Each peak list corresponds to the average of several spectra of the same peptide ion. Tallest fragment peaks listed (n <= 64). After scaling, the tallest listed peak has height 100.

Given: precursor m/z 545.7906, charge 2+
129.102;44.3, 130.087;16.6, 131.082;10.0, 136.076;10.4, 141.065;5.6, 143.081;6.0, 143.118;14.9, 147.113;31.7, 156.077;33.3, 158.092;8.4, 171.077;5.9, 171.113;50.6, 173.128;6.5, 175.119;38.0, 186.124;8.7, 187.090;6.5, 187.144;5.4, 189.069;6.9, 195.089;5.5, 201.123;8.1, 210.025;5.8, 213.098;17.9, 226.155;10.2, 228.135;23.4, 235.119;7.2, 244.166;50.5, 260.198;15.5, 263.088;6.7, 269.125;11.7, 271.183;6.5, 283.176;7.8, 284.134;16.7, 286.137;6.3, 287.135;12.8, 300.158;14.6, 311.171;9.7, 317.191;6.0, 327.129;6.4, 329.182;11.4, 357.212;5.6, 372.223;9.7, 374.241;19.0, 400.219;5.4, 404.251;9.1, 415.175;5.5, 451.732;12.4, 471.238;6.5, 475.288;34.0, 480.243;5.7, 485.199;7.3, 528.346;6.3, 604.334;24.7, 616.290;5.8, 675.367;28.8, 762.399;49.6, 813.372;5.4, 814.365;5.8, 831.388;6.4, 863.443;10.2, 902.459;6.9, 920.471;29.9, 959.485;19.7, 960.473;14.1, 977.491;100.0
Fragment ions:
- 147.113: y1
- 260.198: y2
- 374.241: y3
- 475.288: y4
- 604.334: y5
- 675.367: y6
- 762.399: y7
- 863.443: y8
- 920.471: y9
- 977.491: y10
- 171.113: b2
- 228.135: b3
- 329.182: b4
- 616.290: b7
- 831.388: b9
- 129.102: y1-H2O
- 130.087: y1-NH3
- 357.212: y3-NH3
- 902.459: y9-H2O
- 451.732: y9-H2O²⁺
- 959.485: y10-H2O
- 960.473: y10-NH3
- 480.243: y10-H2O²⁺
- 311.171: b4-H2O
- 813.372: b9-H2O
- 814.365: b9-NH3
- 143.118: a2
Best candidate: IGGTSAETNLK (0.99)
Mods: none
Monoisotopic mass: 1089.5666 Da
Residues whose order the peaks leave open: none

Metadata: The sample material stems from Escherichia coli. Note that fragmentation was by HCD.